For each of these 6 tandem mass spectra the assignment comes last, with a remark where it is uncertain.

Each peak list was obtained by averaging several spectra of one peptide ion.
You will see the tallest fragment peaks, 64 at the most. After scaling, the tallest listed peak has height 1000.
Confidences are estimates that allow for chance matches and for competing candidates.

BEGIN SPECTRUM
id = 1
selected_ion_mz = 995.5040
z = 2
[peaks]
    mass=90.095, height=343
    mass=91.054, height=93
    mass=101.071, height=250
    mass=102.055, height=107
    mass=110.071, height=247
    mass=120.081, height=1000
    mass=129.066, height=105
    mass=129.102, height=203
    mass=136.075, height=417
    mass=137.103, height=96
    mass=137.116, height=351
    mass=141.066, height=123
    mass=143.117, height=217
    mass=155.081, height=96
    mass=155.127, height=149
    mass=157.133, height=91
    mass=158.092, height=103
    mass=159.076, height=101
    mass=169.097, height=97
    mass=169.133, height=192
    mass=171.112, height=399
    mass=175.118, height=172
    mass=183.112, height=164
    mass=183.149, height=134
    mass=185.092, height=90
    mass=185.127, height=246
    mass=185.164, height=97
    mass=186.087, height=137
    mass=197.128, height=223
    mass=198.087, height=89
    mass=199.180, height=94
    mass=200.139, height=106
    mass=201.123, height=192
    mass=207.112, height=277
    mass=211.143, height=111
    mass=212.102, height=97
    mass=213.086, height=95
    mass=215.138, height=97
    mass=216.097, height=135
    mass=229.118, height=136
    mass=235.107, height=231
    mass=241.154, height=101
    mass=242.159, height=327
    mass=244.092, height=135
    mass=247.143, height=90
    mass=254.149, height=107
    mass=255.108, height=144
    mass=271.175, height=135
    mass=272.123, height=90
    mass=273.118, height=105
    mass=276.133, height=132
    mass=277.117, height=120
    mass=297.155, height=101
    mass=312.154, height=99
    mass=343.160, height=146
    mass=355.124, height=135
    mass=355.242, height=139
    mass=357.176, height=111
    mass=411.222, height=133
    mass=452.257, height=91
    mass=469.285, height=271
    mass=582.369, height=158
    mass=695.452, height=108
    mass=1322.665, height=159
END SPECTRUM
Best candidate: IGGASFEDFQQDLLNLSK[Label:13C(6)15N(2)]
Confidence: good
Other contenders: none close
Cleavages seen: 7 of 17
Assignments: 101.071: immonium Q, 102.055: immonium E, 120.081: immonium F, 137.116: y1-18, 143.117: a2, 155.127: y1, 171.112: b2, 186.087: internal GGA, 198.087: internal GAS-18, 200.139: a3, 216.097: internal GAS, 242.159: y2, 273.118: internal GGAS, 355.242: y3, 357.176: internal QDL, 452.257: y4-17, 469.285: y4, 582.369: y5, 695.452: y6

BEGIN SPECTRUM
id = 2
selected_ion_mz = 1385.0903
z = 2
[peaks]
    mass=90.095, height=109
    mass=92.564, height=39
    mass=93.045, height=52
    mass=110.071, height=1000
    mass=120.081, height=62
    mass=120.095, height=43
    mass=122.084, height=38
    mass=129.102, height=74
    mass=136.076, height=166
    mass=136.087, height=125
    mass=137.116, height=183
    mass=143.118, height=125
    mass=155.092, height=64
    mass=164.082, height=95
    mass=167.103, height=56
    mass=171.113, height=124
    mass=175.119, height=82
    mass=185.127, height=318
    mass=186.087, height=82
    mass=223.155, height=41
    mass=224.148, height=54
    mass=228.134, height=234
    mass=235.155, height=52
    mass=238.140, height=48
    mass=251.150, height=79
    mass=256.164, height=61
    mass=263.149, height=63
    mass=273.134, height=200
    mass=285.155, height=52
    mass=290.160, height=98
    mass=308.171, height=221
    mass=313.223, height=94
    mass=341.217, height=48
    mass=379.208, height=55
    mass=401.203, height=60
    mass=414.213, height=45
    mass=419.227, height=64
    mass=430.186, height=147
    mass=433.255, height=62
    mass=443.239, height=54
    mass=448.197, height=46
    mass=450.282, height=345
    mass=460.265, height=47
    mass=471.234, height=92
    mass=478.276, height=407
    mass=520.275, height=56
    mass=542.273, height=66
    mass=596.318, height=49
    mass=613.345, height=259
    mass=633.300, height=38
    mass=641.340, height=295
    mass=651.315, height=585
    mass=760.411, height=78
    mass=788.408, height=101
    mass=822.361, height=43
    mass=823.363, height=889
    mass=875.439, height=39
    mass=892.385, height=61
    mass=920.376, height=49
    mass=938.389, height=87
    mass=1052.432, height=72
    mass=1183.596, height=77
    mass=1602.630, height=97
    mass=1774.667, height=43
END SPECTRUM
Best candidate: AVGLHYFSK[Deamidated]GN[Deamidated]GEDSYGGN[Deamidated]GDMTYAR
Confidence: fair
Other contenders: AVGLHYFSK[Deamidated]GNGEDSYGGN[Deamidated]GDMTYAR[Deamidated] (speculative)
Assignments for the first candidate: 110.071: immonium H, 120.081: immonium F, 136.076: immonium Y, 143.118: a2, 171.113: b2, 175.119: y1, 228.134: b3, 308.171: internal GLH, 313.223: a4, 341.217: b4, 414.213: internal LHY, 448.197: internal HYF, 450.282: a5, 460.265: b5-18, 471.234: internal GLHY, 478.276: b5, 613.345: a6, 641.340: b6, 760.411: a7, 788.408: b7, 875.439: b8

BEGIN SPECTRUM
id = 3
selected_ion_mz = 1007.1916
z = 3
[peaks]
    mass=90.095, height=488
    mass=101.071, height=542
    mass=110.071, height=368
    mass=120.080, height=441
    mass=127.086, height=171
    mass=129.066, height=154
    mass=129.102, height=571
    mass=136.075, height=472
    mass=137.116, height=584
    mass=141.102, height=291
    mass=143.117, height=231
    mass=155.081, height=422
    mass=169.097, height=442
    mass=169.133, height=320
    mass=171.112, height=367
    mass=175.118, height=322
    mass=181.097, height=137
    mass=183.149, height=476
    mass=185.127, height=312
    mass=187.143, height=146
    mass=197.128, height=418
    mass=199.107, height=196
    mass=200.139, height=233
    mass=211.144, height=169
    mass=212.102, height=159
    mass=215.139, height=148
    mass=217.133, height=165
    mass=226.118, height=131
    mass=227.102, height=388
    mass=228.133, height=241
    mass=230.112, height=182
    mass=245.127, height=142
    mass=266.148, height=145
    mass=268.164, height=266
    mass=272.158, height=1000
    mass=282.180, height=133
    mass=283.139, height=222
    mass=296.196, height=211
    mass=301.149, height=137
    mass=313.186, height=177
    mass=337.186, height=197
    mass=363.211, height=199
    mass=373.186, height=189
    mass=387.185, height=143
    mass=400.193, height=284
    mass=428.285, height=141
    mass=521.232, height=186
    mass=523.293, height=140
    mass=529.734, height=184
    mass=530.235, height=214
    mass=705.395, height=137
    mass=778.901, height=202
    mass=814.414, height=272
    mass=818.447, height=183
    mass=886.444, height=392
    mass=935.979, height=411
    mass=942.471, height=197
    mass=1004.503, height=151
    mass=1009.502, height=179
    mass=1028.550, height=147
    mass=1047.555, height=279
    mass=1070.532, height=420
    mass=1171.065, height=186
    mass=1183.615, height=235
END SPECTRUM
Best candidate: AGTPEKLDLNPIGTGPFQLQQYQK[Label:13C(6)15N(2)]DSR[Label:13C(6)15N(4)]
Confidence: good
Other contenders: none close
Cleavages seen: 10 of 26
Assignments: 101.071: a2, 120.080: immonium F, 129.066: b2, 136.075: immonium Y, 185.127: y1, 212.102: b3-18, 230.112: b3, 268.164: internal PIG, 272.158: y2, 373.186: internal PFQ, 387.185: y3, 523.293: y4, 814.414: y6, 942.471: y7, 1070.532: y8, 1183.615: y9

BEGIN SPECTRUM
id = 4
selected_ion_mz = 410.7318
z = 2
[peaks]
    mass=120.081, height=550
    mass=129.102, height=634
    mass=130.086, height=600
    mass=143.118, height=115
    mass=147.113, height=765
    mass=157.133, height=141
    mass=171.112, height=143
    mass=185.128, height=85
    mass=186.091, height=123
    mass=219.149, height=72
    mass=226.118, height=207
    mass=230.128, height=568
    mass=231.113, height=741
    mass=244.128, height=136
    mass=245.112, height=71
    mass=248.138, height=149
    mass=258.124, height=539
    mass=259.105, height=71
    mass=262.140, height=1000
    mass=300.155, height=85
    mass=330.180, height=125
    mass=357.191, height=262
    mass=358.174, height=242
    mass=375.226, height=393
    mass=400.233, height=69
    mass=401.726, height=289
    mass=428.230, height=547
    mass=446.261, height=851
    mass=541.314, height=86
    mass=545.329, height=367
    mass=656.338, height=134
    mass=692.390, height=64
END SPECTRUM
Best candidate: QFVALDK
Confidence: firm
Other contenders: none close
Cleavages seen: 5 of 6
Assignments: 120.081: immonium F, 129.102: y1-18, 130.086: y1-17, 143.118: internal VA-28, 147.113: y1, 157.133: internal AL-28, 171.112: internal VA, 185.128: internal AL, 244.128: y2-18, 245.112: y2-17, 248.138: a2, 258.124: b2-18, 259.105: b2-17, 262.140: y2, 300.155: internal ALD, 357.191: b3-18, 358.174: b3-17, 375.226: y3, 401.726: prec-18^2, 428.230: b4-18, 446.261: y4, 541.314: b5-18, 545.329: y5, 656.338: b6-18

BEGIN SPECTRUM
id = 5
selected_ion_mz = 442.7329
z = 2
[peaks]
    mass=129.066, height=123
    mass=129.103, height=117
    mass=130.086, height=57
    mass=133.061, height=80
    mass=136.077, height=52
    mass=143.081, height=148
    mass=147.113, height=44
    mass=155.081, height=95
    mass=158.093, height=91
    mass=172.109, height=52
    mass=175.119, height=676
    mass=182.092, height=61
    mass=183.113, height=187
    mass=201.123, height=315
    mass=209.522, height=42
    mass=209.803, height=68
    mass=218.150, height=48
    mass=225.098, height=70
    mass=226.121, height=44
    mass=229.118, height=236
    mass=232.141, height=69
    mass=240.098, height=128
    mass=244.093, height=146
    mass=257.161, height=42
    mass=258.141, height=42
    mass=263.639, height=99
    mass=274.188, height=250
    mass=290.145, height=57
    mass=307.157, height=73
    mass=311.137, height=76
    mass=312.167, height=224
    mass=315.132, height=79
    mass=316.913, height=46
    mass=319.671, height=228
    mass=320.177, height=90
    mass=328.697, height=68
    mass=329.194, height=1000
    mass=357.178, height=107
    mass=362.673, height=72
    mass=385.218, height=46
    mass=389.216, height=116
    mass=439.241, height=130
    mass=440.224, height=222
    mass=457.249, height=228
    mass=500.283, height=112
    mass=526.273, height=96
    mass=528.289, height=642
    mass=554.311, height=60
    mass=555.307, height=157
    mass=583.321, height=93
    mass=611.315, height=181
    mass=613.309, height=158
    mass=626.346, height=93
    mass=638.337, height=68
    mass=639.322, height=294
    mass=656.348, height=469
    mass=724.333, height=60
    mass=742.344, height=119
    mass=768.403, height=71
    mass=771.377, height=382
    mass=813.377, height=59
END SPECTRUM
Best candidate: LDQAQPGR
Confidence: firm
Other contenders: none close
Cleavages seen: 7 of 7
Assignments: 155.081: internal PG, 158.093: y1-17, 175.119: y1, 201.123: a2, 226.121: internal QP, 229.118: b2, 232.141: y2, 244.093: internal DQ, 312.167: y3-17, 315.132: internal DQA, 329.194: y3, 357.178: b3, 439.241: y4-18, 440.224: y4-17, 457.249: y4, 528.289: y5, 639.322: y6-17, 656.348: y6, 771.377: y7

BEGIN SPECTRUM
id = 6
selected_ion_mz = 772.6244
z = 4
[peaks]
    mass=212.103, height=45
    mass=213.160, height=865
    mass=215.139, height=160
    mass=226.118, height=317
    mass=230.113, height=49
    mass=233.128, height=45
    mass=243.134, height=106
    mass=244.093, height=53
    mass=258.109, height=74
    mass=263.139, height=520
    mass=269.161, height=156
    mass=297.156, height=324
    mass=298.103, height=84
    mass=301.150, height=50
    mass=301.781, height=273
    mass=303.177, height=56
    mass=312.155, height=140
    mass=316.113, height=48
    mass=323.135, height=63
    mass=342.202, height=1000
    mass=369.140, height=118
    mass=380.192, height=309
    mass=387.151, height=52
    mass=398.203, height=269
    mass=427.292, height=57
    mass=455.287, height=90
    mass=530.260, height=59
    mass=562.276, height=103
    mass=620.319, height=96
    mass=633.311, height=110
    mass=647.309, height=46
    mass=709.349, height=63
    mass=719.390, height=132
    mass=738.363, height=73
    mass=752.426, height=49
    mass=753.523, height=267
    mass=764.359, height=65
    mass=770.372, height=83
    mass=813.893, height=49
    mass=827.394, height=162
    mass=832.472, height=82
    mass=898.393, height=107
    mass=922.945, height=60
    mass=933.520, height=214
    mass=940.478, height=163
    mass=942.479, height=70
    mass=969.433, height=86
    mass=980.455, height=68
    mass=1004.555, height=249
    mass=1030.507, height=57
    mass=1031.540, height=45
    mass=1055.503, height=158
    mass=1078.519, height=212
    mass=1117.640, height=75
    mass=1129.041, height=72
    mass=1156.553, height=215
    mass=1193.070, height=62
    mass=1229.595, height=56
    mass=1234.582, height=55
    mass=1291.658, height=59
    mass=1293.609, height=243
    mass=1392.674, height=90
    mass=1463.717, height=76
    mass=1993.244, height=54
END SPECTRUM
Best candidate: IVELPAGAT[Phospho]PVDFAYAVHTDIGHAC[Carbamidomethyl]VGAR
Confidence: firm
Other contenders: none close
Cleavages seen: 18 of 28
Assignments: 213.160: b2, 215.139: internal EL-28, 226.118: internal PAG, 243.134: internal EL, 297.156: internal PAGA, 303.177: y3, 312.155: internal PVD, 342.202: b3, 427.292: a4, 455.287: b4, 530.260: internal PVDFA, 562.276: y5, 633.311: y6, 647.309: y12^2, 770.372: y7, 813.893: y15^2, 827.394: y8, 922.945: y17^2, 940.478: y9, 980.455: y18^2, 1055.503: y10, 1078.519: y20^2, 1156.553: y11, 1293.609: y12, 1392.674: y13, 1463.717: y14

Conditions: organism=Escherichia coli. Which fragmentation method? HCD.